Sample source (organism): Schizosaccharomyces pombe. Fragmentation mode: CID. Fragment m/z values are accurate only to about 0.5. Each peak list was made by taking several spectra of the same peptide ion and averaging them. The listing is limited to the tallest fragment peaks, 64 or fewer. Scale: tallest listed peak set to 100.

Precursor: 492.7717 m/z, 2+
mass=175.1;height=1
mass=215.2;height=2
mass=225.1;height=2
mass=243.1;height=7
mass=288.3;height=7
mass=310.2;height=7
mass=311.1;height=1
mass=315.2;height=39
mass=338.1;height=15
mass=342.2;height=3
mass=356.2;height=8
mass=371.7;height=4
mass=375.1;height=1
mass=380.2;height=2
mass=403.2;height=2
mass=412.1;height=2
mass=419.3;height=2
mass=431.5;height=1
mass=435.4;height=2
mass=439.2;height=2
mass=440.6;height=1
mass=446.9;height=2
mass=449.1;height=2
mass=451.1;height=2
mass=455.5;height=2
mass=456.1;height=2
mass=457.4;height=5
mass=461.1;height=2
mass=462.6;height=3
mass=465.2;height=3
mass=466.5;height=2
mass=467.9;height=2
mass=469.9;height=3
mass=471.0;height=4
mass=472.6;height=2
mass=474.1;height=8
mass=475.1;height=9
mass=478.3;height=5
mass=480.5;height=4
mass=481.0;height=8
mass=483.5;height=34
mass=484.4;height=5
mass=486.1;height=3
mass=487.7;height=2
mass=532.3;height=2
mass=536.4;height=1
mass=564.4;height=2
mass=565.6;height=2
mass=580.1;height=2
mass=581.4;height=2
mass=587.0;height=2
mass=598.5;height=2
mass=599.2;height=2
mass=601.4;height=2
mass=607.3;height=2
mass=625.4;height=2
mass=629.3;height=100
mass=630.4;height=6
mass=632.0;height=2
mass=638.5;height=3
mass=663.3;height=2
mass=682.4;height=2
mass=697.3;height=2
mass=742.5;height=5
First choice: ELIPEDIR
Conf.: 99%
Theoretical neutral mass: 983.5288 Da | From protein: mRNA export factor elf1 (elf1, O14134) | Order not fixed by the main ion series: E1-L2, I7-R8
Assigned peaks: y2 at 288.3, y3 at 403.2, y4 at 532.3, y5 at 629.3, y5++ at 315.2, y6++ at 371.7, b2 at 243.1, b3 at 356.2, b6 at 697.3, b3-H2O at 338.1, a2 at 215.2, p-H2O++ at 483.5, y5 isotope at 630.4